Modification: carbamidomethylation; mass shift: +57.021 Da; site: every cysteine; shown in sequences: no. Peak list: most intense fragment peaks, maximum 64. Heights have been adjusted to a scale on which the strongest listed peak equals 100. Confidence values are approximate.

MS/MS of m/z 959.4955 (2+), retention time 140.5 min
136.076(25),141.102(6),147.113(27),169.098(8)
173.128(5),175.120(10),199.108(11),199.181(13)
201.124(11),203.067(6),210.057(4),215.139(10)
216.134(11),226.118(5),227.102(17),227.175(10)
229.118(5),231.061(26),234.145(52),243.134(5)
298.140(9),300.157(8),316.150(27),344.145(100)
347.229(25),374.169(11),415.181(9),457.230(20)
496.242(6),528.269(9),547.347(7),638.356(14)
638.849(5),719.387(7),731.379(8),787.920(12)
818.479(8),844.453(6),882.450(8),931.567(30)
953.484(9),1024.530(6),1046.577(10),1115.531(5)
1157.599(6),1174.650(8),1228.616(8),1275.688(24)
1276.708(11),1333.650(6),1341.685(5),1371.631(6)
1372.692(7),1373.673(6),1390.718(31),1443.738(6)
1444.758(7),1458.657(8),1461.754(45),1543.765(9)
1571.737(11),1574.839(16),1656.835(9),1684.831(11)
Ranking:
1. DDILADTQDIRDSILSK (confident, 99%)
Modifications: none; Elemental formula: C80H136N22O32; Monoisotopic mass: 1916.9691 Da; Matched intensity: 75%; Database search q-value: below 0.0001; Protein match: Lipase (lipl-7, O17766); Residues: 337-353; Taxon: Caenorhabditis elegans; Measured neutral mass: 1916.976 Da; Order taken from the database: R11-D12
Matched peaks: y1 = 147.113 | internal SI-CO = 173.128 | internal IL-CO = 199.181 | internal SI = 201.124 | a2 = 203.067 | y2-H2O = 216.134 | internal IL = 227.175 | internal DI = 229.118 | b2 = 231.061 | y2 = 234.145 | internal LAD = 300.157 | a3 = 316.150 | b3 = 344.145 | y3 = 347.229 | b4 = 457.230 | b5 = 528.269 | y5 = 547.347 | y11 2+ = 638.356 | y13 2+ = 731.379 | y14 2+ = 787.920 | y7 = 818.479 | y15 2+ = 844.453 | y8 = 931.567 | y9 = 1046.577 | y10-NH3 = 1157.599 | y10 = 1174.650 | y11 = 1275.688 | b12 = 1371.631 | y12-H2O = 1372.692 | y12-NH3 = 1373.673 | y12 = 1390.718 | y13-H2O = 1443.738 | b13 = 1458.657 | y13 = 1461.754 | a14 = 1543.765 | b14 = 1571.737 | y14 = 1574.839 | a15 = 1656.835 | b15 = 1684.831

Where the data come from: Organisms in this study: Caenorhabditis elegans and Homo sapiens. Protease for the digest: trypsin. Spectra were acquired by HCD fragmentation; the instrument was Q Exactive HF.